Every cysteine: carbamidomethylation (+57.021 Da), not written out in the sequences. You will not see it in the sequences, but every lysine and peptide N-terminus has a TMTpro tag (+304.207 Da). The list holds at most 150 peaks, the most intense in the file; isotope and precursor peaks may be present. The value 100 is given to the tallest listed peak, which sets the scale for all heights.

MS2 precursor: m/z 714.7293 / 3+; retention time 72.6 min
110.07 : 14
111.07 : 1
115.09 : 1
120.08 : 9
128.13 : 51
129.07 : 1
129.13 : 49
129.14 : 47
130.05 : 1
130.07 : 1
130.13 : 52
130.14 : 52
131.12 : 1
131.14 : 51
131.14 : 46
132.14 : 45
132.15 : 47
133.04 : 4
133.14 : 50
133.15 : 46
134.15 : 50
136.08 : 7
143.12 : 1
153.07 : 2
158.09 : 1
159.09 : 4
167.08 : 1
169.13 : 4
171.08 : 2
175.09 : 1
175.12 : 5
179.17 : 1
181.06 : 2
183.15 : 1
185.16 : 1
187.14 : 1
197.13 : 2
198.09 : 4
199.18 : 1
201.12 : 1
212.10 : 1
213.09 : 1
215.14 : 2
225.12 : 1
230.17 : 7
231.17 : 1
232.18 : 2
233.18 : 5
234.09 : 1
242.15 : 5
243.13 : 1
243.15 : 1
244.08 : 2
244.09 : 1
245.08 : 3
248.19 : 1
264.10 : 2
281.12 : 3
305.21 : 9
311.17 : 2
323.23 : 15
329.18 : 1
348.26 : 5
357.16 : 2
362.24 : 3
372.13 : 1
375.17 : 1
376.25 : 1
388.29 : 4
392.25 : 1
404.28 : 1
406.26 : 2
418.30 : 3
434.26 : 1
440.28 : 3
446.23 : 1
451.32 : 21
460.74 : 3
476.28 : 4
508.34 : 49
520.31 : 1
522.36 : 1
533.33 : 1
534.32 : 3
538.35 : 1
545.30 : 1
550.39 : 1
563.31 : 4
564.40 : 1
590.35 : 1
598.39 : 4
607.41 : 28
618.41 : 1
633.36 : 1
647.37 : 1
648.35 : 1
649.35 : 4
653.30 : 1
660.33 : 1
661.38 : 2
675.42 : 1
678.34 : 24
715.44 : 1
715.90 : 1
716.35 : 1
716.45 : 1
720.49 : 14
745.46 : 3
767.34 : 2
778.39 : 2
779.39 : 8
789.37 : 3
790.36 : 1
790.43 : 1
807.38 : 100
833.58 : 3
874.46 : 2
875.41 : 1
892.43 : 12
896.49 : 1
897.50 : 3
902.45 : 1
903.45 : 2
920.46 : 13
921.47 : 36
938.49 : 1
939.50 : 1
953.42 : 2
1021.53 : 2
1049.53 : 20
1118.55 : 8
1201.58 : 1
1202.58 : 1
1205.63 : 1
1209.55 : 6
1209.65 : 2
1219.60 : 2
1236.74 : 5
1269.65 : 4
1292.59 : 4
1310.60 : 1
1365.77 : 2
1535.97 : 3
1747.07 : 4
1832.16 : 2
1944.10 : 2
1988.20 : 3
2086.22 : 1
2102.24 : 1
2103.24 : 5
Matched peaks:
807.38  b5+
130.13  tag reporter
130.14  tag reporter
131.14  tag reporter
128.13  tag reporter
133.14  tag reporter
134.15  tag reporter
129.13  tag reporter
508.34  y2+
129.14  tag reporter
132.15  tag reporter
133.15  tag reporter
131.14  tag reporter
132.14  tag reporter
607.41  y3+
678.34  b4+
451.32  y1+
720.49  y4+
920.46  b6+
305.21  whole tag
779.39  a5+
242.15  int. LQ
133.04  imm(C(cam))
563.31  b3+
476.28  b2+
833.58  y5+
245.08  int. DE
789.37  b5-H2O+
362.24  b1+
197.13  int. TL-H2O
357.16  int. CTL-H2O
215.14  int. TL
187.14  int. TL-CO
243.15  int. LQ M+1
545.30  b3-H2O+
902.45  b6-H2O+
660.33  b4-H2O+
375.17  int. CTL
225.12  int. EL-H2O
243.13  int. EL
Sequence: GNSDELQCTLLVGK
Estimated confidence: confident
Not ruled out: none found
Modified residues: only the fixed ones
Formula: C79[13C]14H158N20[15N]4O30S
Theoretical neutral mass: 2141.1647 Da
Precursor error: +0.6 ppm
Matched intensity: 73%
Backbone bonds with an ion: 11 of 13
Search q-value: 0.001
Protein match: RIMS-binding protein 2 (Rimbp2, Q9JIR1)
Location: 372-385
Protein's organism: Rattus norvegicus
Neutral mass: 2141.166 Da

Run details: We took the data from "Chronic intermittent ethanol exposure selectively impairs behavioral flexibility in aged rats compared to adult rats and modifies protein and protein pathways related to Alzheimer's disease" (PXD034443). Taxonomy: Rattus norvegicus. Conditions of this sample: material: hippocampus; time: aged (70 weeks old at start); tmt mix: ethanol gavage and water gavage rats; fraction: 2. Peptides were produced with trypsin as the protease. The instrument in this experiment was Q Exactive HF.